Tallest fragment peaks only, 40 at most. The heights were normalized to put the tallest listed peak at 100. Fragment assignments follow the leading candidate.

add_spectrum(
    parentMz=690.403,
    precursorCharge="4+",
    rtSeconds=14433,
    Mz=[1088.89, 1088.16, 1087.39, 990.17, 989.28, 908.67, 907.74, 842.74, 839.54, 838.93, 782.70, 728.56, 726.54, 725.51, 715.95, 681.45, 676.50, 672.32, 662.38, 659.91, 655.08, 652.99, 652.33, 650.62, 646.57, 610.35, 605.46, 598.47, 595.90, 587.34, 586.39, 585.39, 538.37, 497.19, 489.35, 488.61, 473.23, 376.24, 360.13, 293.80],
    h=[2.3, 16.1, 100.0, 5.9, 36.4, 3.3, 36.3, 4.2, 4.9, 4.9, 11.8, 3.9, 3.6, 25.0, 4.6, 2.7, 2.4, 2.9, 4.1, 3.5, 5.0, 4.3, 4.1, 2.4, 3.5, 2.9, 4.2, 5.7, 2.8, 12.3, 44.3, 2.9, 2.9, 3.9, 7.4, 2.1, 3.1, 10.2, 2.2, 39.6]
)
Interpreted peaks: 293.80 -> y3++, 376.24 -> y1, 489.35 -> y2, 585.39 -> b3, 586.39 -> y3, 587.34 -> y3 M+1, 598.47 -> y8++, 652.33 -> b9++, 655.08 -> y9++, 681.45 -> b4-NH3, 725.51 -> y16+++, 728.56 -> y10++, 782.70 -> b11++ or y5, 838.93 -> b12++, 842.74 -> y12++, 907.74 -> b13++, 989.28 -> b14++, 1087.39 -> b16++ or y16++
Possible peptides:
* [+229.1629]-NLQLDYVDLFLIHYPVPIK[+229.1629] (almost certain)
Calculated mass: 2757.5875 Da
Neutral mass: 2757.583 Da
Residues whose order the peaks leave open: N1-Q3, L4-V7, D8-L9, P15-V16

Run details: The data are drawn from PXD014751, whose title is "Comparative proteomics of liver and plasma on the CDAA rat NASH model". The analysed material came from Rattus norvegicus. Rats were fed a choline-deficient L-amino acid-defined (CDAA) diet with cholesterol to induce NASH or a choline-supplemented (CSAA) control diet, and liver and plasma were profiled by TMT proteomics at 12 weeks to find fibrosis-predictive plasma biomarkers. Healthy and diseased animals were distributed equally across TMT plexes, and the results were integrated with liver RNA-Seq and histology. Recorded for this sample: strain: Han Wistar (RjHan:WI); time: 12 weeks on diet; diet: CDAA and CSAA animals mixed in one TMT plex. The peptides come from proteins digested with trypsin. Spectra were recorded on Orbitrap Fusion Lumos using CID fragmentation. MS2 resolution: low (0.5 m/z tolerance).